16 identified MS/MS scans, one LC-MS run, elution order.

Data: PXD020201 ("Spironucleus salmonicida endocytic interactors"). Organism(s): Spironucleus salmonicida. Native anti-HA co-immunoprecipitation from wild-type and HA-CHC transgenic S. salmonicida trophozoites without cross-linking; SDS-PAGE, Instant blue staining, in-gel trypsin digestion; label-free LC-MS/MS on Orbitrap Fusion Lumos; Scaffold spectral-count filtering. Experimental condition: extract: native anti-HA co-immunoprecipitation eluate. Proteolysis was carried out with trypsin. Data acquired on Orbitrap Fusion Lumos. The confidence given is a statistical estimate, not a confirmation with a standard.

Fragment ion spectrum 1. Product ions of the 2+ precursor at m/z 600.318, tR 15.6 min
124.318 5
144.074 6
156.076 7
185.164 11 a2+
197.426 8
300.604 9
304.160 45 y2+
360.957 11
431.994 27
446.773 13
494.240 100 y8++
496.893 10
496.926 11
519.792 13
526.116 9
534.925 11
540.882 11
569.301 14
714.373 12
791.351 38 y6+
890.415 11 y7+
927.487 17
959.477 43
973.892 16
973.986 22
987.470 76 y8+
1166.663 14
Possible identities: {"IVPVEDKDER": "high"}
Modified residues: none | Theoretical neutral mass: 1198.6194 Da | From protein: Ribosomal protein L5 (SS50377_19211, V6LLC9) | Neutral mass: 1198.621 Da

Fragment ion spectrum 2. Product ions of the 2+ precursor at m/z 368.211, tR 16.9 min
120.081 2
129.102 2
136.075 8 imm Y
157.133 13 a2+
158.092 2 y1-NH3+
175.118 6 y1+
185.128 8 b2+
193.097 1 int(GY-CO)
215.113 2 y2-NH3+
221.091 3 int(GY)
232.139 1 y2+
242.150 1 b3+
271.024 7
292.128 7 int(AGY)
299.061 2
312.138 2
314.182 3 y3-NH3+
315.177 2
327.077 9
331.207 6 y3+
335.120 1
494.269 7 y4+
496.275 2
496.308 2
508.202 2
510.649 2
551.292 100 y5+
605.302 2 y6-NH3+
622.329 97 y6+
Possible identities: {"IAGYVGR": "very high"}
Modified residues: none | Theoretical neutral mass: 734.4075 Da | From protein: Dynein heavy chain (SS50377_10599, V6M6R8) | Neutral mass: 734.407 Da

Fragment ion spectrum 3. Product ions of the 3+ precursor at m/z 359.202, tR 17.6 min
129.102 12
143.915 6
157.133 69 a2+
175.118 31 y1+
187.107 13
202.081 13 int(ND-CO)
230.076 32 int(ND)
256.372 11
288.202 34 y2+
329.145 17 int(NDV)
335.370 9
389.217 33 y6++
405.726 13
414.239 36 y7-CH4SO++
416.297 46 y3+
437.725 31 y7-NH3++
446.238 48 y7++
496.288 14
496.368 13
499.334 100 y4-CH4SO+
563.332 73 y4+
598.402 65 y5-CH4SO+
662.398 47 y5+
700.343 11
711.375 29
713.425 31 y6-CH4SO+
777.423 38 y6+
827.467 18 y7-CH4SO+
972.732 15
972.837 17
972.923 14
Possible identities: {"AINDVM(+15.99)KLR": "very high"}
Modified residues: oxidation on M6 | Theoretical neutral mass: 1074.5856 Da | Neutral mass: 1074.584 Da

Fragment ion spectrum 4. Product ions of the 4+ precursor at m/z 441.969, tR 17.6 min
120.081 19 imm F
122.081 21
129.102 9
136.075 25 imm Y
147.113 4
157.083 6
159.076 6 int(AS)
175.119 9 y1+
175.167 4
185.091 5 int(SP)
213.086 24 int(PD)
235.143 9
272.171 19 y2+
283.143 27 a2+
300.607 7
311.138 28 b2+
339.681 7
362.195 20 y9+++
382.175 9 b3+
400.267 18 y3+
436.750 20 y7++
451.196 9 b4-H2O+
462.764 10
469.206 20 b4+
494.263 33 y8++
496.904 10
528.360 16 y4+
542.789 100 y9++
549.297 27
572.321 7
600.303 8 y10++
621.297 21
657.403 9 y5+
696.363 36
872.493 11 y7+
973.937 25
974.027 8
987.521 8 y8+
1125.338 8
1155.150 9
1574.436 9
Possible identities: {"YFASPDPDSQEKKPR": "very high"}
Modified residues: none | Theoretical neutral mass: 1763.8479 Da | From protein: WD40 repeat protein (SS50377_18663, V6LM86) | Neutral mass: 1763.847 Da

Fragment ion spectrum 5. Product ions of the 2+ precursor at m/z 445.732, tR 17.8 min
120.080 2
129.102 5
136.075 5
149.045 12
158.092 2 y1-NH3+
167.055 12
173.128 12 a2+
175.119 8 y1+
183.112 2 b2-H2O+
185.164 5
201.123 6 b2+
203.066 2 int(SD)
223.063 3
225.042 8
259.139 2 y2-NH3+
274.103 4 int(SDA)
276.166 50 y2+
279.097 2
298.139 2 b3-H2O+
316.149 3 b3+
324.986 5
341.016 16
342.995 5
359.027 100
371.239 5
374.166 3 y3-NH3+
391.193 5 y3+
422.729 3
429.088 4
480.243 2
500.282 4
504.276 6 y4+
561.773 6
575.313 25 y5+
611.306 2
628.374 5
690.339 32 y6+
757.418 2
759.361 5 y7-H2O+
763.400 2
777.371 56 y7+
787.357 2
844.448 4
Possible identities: {"ISDALDTR": "very high"}
Modified residues: none | Theoretical neutral mass: 889.4505 Da | From protein: Dynein heavy chain (SS50377_18281, V6LE55) | Neutral mass: 889.449 Da

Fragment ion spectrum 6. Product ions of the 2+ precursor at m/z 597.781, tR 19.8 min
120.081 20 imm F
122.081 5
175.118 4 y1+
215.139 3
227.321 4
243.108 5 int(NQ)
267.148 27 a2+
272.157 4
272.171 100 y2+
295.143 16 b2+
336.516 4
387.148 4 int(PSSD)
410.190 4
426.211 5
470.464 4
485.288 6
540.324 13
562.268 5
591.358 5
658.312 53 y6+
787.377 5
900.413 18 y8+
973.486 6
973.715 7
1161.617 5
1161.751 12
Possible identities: {"FFNQPSSDPR": "high"}
Modified residues: none | Theoretical neutral mass: 1193.5465 Da | Neutral mass: 1193.547 Da

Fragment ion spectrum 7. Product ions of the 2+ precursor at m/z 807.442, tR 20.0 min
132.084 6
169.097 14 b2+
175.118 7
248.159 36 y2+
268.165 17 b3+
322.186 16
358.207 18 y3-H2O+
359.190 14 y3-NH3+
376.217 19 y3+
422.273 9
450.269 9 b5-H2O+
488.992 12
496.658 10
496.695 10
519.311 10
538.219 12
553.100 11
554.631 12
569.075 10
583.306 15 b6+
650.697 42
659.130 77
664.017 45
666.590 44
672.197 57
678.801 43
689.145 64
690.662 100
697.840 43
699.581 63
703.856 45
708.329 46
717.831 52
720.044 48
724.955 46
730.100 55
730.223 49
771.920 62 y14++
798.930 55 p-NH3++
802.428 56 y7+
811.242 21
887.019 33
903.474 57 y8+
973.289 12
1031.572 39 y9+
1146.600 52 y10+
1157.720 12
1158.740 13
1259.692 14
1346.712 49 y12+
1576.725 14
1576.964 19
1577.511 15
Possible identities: {"APVSLDKTPDTIQTK": "very high"}
Modified residues: none | Theoretical neutral mass: 1612.8672 Da | From protein: Dynein heavy chain (SS50377_12114, V6LU11) | Neutral mass: 1612.869 Da

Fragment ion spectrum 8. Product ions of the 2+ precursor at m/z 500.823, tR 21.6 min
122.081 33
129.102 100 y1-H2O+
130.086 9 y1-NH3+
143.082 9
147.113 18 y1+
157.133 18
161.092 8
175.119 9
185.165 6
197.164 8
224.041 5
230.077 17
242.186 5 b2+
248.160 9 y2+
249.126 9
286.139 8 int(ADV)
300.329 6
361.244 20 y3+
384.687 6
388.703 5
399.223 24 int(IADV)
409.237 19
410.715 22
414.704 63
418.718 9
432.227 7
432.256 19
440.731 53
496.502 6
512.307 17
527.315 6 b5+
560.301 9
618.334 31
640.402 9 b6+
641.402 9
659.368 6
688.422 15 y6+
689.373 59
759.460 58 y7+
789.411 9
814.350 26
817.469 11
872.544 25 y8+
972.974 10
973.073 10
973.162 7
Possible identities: {"KIADVIITK": "very high"}
Modified residues: none | Theoretical neutral mass: 999.6328 Da | Neutral mass: 999.631 Da
Probably co-isolated: ALKAWSVAR (2+), giving 175.12 [y1+], 432.26 [y4+], 618.33 [y5+], 689.37 [y6+], 817.47 [y7+]

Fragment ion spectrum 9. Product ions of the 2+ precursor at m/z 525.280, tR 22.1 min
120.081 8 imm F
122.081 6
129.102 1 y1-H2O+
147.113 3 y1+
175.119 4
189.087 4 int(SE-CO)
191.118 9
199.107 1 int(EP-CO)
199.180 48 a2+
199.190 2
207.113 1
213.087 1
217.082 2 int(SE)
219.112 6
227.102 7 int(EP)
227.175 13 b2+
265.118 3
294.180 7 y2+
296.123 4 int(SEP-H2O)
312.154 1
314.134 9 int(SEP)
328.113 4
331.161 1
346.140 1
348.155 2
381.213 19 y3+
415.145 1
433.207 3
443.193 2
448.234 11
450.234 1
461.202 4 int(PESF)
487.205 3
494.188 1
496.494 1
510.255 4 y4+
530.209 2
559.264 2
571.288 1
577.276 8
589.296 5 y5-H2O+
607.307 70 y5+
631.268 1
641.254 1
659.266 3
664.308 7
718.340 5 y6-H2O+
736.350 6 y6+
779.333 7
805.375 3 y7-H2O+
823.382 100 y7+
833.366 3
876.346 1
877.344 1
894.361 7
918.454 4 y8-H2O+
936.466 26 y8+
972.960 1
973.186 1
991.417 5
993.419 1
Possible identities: {"ILSEPESFK": "very high"}
Modified residues: none | Theoretical neutral mass: 1048.5441 Da | Neutral mass: 1048.545 Da

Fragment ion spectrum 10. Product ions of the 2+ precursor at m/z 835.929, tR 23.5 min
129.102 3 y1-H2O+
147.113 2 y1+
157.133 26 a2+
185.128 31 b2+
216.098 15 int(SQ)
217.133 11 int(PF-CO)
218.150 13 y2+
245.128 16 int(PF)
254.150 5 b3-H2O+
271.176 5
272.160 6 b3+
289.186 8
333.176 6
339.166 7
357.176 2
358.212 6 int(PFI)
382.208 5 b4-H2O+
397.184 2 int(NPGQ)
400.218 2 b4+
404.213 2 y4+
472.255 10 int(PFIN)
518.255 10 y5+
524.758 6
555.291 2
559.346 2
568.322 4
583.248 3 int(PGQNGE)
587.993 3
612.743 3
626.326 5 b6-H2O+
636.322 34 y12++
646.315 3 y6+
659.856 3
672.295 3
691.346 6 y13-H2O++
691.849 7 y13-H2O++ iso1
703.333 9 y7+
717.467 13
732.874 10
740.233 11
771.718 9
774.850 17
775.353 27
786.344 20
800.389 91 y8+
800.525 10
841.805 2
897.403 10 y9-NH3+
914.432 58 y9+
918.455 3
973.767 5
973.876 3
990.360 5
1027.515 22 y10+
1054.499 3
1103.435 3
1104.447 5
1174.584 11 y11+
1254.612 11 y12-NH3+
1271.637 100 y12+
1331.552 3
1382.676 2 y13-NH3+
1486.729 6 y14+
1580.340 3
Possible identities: {"AISQPFINPGQNGEAK": "very high"}
Modified residues: none | Theoretical neutral mass: 1669.8424 Da | From protein: Uncharacterized protein (SS50377_18315, V6LMQ9) | Neutral mass: 1669.843 Da

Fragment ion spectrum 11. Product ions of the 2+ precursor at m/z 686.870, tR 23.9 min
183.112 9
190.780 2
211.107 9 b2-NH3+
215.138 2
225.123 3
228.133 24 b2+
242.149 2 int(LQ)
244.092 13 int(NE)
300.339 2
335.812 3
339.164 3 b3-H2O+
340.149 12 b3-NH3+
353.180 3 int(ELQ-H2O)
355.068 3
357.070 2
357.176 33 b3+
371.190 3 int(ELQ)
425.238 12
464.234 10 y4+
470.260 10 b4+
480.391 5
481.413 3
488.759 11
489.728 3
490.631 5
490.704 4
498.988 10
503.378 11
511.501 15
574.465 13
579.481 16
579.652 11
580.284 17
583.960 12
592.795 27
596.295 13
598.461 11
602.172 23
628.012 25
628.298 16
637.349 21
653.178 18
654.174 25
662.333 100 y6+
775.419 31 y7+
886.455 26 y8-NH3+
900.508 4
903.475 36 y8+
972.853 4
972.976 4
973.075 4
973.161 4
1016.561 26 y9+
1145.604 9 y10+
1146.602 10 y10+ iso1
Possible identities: {"LNELQIPTSTEK": "very high"}
Modified residues: none | Theoretical neutral mass: 1371.7246 Da | From protein: Dynein heavy chain (SS50377_15593, V6LJN2) | Neutral mass: 1371.725 Da

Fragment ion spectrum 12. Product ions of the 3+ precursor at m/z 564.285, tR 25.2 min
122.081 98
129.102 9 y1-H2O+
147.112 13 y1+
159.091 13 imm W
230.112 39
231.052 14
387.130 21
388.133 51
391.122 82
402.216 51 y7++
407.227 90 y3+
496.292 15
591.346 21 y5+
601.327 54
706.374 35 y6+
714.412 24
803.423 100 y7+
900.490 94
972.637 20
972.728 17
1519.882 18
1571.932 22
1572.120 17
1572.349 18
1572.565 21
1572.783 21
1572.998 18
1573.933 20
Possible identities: {"WTNQTGVTPDIAPYK": "high"}
Modified residues: none | Theoretical neutral mass: 1689.8362 Da | From protein: Dynein heavy chain (SS50377_18281, V6LE55) | Neutral mass: 1689.833 Da

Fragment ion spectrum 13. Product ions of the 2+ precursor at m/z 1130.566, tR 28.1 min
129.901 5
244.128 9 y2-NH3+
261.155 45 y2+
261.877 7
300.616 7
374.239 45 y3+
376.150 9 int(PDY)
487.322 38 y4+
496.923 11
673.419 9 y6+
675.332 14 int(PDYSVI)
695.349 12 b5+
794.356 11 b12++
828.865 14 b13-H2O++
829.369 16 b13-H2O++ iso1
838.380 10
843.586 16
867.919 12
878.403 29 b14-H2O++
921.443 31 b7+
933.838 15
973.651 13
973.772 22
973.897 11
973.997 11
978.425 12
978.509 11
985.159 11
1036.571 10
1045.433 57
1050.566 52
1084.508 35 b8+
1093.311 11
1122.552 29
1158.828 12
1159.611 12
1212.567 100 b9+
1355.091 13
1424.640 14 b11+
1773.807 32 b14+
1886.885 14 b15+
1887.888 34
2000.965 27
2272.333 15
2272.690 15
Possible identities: {"YVERFPEYQPDYSVIINK": "very high"}
Modified residues: none | Theoretical neutral mass: 2259.1212 Da | From protein: Clathrin heavy chain (SS50377_14164, V6LQ88) | Neutral mass: 2259.117 Da

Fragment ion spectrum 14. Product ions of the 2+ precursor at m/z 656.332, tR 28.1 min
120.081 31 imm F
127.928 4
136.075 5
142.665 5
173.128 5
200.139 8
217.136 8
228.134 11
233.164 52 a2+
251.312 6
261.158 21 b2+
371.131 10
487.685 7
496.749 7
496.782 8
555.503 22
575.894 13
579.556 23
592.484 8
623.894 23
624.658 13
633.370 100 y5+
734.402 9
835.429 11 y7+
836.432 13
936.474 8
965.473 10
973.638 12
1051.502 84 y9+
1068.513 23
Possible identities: {"FLSESDPIFTR": "high"}
Modified residues: none | Theoretical neutral mass: 1310.6507 Da | From protein: ZZ-type domain-containing protein (SS50377_12575, V6LUI3) | Neutral mass: 1310.649 Da

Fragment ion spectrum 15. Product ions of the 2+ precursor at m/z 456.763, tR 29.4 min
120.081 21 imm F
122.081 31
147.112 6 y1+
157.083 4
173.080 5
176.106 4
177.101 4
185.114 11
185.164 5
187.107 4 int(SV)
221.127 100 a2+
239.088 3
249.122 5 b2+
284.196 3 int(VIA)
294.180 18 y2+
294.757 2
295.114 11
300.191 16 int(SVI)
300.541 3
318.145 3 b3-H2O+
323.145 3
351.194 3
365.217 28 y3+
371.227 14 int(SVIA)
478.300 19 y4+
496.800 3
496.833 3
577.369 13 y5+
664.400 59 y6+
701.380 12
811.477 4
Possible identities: {"TFSVIAFK": "very high"}
Modified residues: none | Theoretical neutral mass: 911.5117 Da | Neutral mass: 911.511 Da

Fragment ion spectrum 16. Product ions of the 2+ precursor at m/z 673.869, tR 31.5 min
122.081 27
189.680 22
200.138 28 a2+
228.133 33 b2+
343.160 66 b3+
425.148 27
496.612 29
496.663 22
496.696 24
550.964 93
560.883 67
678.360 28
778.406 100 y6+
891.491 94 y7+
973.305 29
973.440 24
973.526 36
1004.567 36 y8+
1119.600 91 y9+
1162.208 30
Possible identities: {"NLDLITPELYR": "high"}
Modified residues: none | Theoretical neutral mass: 1345.7242 Da | From protein: non-specific serine/threonine protein kinase (SS50377_13698, V6LRI8) | Neutral mass: 1345.723 Da